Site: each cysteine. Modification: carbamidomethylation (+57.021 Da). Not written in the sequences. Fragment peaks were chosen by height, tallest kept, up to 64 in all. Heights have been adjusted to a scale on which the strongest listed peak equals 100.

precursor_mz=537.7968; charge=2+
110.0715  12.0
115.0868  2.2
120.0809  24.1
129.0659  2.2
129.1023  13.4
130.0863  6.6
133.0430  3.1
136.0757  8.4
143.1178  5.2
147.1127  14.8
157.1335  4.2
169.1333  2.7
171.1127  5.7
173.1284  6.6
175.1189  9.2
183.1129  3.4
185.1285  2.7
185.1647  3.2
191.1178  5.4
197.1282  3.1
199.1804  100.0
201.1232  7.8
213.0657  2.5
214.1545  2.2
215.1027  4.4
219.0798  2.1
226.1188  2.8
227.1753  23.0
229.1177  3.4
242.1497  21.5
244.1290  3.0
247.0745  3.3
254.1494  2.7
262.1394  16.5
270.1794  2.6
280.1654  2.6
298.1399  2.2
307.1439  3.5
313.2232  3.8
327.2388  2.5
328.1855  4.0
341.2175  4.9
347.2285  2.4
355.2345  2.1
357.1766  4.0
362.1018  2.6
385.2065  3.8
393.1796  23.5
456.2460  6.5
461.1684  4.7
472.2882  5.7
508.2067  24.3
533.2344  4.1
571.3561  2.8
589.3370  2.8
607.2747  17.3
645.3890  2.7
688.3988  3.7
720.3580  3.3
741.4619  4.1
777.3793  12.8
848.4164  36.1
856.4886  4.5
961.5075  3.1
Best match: LIAGIVDMDK
Confidence in the match: 99%
Alternatives: none found
Mods: none
Calculated mass: 1073.5791 Da
Precursor error: -0.0 ppm
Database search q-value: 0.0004
Precursor neutral mass: 1073.579 Da
Order not fixed by the main ion series: none
Peaks accounted for: 147.1127 -> y1; 262.1394 -> y2; 393.1796 -> y3; 508.2067 -> y4; 607.2747 -> y5; 720.3580 -> y6; 777.3793 -> y7; 848.4164 -> y8; 961.5075 -> y9; 227.1753 -> b2; 355.2345 -> b4; 129.1023 -> y1-H2O; 130.0863 -> y1-NH3; 244.1290 -> y2-H2O; 199.1804 -> a2; 327.2388 -> a4; 129.0659 -> int AG; 143.1178 -> int GI-CO; 157.1335 -> int IA-CO; 171.1127 -> int GI; 185.1285 -> int IA; 215.1027 -> int VD; 219.0798 -> int DM-CO; 242.1497 -> int IAG; 247.0745 -> int DM; 270.1794 -> int GIV; 328.1855 -> int IVD; 341.2175 -> int AGIV; 362.1018 -> int DMD; 385.2065 -> int GIVD; 461.1684 -> int VDMD

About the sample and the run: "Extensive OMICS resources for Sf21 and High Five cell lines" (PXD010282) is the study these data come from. Organisms in this study: Spodoptera frugiperda and Trichoplusia ni. Conditions of this sample: strain: Sf21; material: cells; extract: tryptic peptides, high pH reversed-phase prefractionated; method: MaxQuant Andromeda peak list, HCD FTMS. Digestion was done with trypsin. Fragment peaks have been charge-reduced to 1+ wherever their charge could be determined.